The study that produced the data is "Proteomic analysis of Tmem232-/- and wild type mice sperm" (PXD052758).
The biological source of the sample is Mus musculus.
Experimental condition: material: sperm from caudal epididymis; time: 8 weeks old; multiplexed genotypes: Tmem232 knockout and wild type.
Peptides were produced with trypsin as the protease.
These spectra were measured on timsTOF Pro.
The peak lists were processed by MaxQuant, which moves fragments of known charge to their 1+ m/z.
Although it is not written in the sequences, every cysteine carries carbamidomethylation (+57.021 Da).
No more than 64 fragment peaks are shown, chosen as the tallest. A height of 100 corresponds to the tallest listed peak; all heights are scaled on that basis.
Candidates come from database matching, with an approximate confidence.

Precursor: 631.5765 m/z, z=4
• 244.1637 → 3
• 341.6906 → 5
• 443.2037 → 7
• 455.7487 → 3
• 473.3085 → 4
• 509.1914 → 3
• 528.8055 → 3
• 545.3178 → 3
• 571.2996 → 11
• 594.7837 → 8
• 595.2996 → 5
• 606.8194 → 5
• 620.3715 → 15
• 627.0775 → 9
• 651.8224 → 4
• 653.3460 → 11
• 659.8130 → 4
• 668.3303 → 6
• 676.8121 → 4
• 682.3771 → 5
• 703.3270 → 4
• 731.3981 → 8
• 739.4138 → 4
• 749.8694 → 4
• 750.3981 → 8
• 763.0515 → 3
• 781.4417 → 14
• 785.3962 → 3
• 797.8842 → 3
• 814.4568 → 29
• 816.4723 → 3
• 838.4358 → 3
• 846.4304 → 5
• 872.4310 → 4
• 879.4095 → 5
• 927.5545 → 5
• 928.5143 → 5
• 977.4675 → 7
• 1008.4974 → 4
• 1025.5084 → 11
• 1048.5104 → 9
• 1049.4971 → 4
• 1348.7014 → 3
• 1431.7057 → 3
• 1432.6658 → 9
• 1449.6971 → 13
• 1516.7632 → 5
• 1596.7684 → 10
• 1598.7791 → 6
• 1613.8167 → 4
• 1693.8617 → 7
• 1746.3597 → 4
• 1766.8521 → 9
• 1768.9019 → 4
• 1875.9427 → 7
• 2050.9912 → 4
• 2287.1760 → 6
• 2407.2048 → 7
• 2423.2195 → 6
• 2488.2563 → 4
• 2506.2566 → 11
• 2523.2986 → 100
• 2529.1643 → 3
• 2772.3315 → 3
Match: VHRPYKEDYFNFLGHFTKPK
Certainty: near certain
PTMs: none | Elemental formula: C121H171N31O29 | Monoisotopic mass: 2522.2859 Da | Bonds covered: 14 of 19 | Protein match: EF-hand calcium-binding domain-containing protein 6 (Efcab6, Q6P1E8) | Residues: 942-961 | Observed mass: 2522.277 Da
Ion assignments:
* 2523.2986 = prec
* 814.4568 = y7
* 620.3715 = y5
* 781.4417 = b6
* 1449.6971 = b11
* 1025.5084 = b8
* 653.3460 = b5
* 1596.7684 = b12
* 1432.6658 = b11-17
* 1766.8521 = b14
* 627.0775 = prec-18(4+)
* 594.7837 = b9(2+)
* 2407.2048 = y19-17
* 443.2037 = int. GHFT
* 2287.1760 = y18
* 668.3303 = b10(2+)
* 846.4304 = b13-18(2+)
* 927.5545 = y8
* 1613.8167 = y13
* 473.3085 = y4
* 659.8130 = b10-17(2+)
* 2050.9912 = b16
* 1008.4974 = b8-17
* 739.4138 = y6-18
* 455.7487 = b7(2+)
* 528.8055 = y9-18(2+)
* 1431.7057 = b11-18
* 244.1637 = y2
* 545.3178 = int. RPYK
* 763.0515 = y18(3+)